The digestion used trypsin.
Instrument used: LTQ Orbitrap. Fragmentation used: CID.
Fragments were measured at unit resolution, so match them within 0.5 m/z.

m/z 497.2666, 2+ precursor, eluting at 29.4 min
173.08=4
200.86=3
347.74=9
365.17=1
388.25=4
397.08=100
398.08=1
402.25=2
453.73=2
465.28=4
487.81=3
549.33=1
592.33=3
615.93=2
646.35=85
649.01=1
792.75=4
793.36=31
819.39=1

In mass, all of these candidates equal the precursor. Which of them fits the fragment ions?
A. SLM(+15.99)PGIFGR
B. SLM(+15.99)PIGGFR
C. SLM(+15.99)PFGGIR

Answer: C

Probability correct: 99%
Ions assigned:
y(4): 402.25
y(5) +F: 549.33
y(6) +P: 646.35
y(7) +M(+15.99): 793.36
y(7)^2+: 397.08
b(5): 592.33
b(8) +GGI: 819.39
a(2): 173.08